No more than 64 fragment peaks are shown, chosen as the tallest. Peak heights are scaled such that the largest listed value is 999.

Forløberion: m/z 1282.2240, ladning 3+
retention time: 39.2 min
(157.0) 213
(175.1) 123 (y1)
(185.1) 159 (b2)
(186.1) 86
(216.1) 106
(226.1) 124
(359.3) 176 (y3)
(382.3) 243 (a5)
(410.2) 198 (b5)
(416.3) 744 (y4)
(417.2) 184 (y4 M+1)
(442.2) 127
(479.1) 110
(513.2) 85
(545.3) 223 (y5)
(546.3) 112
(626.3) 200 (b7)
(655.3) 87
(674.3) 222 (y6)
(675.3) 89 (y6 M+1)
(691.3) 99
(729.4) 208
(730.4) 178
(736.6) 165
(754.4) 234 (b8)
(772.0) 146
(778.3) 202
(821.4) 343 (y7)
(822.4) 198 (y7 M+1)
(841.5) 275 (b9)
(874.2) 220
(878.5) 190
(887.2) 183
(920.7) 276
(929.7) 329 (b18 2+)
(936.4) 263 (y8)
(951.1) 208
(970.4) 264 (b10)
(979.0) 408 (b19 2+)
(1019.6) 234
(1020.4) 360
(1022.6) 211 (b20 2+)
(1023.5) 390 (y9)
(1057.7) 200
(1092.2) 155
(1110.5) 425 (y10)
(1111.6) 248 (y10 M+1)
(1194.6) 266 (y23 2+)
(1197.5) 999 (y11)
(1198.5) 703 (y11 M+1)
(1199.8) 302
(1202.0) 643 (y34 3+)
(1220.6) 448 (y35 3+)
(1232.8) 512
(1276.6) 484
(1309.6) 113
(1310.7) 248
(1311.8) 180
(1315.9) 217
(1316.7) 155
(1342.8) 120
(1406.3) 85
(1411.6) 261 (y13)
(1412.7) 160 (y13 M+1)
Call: ALGPASEQSENEKDDASQVSSTSNDVSSSDFEEGPSR picked at isotope +1
Probability correct: 85%
Could also be: anything else (15%)
Modifications: none; Chemical formula: C153H239N45O71; Monoisotopic mass: 3842.6475 Da; From protein: Protein Jumonji (Jarid2, Q62315); Residues: 70-106; Protein's organism: Mus musculus

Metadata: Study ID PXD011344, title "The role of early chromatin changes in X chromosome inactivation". Species of origin: Mus musculus. Sample details: strain: TX1072 female embryonic stem cell line or derived clone; material: embryonic stem cell nuclear extract; extract: anti-FLAG immunoprecipitation, on-bead digest. The digest was prepared with trypsin. Spectra were recorded on Orbitrap Fusion using HCD fragmentation. MS2 resolution: low (0.5 m/z tolerance).